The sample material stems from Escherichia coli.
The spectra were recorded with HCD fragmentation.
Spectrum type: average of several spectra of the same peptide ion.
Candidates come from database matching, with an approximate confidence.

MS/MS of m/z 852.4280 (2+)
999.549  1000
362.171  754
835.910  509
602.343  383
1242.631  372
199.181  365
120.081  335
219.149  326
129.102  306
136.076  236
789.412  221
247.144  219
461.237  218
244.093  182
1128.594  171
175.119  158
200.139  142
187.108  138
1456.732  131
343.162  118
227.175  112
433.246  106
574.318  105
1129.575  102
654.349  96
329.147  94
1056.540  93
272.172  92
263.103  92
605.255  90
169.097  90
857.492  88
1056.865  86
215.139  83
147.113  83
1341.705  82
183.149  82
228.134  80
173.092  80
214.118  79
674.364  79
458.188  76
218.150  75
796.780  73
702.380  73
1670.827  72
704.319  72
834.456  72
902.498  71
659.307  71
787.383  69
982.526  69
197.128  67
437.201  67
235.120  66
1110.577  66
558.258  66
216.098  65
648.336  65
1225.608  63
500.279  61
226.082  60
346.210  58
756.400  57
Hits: {"VFDVN(deam)EPLSQIN(deam)QAK": "99%"}
Modifications: deamidation on N5 and deamidation on N12
Monoisotopic mass: 1702.8414 Da
Order not shown by the fragments: V1-F2, I11-N12
Fragment assignments:
147.113 → y1
218.150 → y2
346.210 → y3
574.318 → y5
702.380 → y6
789.412 → y7
902.498 → y8
999.549 → y9
500.279 → y9^2
1128.594 → y10
247.144 → b2
362.171 → b3
461.237 → b4
129.102 → y1-18
200.139 → y2-18
982.526 → y9-17
1110.577 → y10-18
558.258 → b5-18
1225.608 → b11-18
219.149 → a2
433.246 → a4
216.098 → internal SQ
244.093 → internal N(deam)Q
263.103 → internal FD
654.349 → internal PLSQIN(deam)
120.081 → F immonium